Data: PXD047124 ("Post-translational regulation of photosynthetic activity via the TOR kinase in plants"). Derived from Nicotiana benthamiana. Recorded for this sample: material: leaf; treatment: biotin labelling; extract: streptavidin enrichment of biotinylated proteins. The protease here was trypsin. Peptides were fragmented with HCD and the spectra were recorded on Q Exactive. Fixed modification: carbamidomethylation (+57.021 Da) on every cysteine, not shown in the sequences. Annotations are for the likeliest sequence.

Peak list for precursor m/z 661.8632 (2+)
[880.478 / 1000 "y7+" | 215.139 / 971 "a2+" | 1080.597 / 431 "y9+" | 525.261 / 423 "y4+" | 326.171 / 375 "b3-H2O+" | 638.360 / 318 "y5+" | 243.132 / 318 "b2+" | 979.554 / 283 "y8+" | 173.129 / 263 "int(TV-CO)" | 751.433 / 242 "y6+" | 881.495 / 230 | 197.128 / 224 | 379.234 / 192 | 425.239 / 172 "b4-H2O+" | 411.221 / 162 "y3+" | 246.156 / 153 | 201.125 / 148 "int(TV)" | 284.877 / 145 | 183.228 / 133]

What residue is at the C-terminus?
K, lysine.

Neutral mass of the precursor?
1321.712 Da, which is the difference m/z − 1.00728 multiplied by 2.

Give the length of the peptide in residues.
Peptide length = 11 residues.

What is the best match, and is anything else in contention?
* EITVQ[Deamidated]LINYTK, 0.99

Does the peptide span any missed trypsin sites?
Missed cleavages: none.